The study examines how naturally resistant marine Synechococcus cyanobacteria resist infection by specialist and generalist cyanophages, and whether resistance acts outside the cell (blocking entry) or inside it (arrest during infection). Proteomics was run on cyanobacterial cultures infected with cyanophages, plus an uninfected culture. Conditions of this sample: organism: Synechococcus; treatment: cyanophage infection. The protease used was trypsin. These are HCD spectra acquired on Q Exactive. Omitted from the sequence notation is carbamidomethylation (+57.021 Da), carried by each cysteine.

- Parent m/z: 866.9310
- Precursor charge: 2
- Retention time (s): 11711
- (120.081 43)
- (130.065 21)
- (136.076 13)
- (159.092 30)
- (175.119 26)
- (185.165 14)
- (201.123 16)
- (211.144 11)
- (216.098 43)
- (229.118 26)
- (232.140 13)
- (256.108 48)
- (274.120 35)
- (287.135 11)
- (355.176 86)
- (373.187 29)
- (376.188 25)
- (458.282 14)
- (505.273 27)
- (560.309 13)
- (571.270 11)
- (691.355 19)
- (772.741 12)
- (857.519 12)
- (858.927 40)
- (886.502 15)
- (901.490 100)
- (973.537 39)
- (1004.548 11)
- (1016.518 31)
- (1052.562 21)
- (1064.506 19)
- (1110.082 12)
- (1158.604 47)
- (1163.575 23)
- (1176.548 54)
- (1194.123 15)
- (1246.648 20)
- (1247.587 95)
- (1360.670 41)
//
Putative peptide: WSVIACDPLWTASAR, very high, 99%
Chemical formula: C78H117N21O22S
Error: +4.1 ppm
Intensity explained: 53%
Neutral mass: 1731.847 Da
Fragment matches: 159.092 = imm. W | 175.119 = y1 | 211.144 = internal PL | 256.108 = b2-H2O | 274.120 = b2 | 355.176 = b3-H2O | 373.187 = b3 | 505.273 = y5 | 691.355 = y6 | 901.490 = y8 | 1016.518 = y9 | 1176.548 = y10 | 1247.587 = y11 | 1360.670 = y12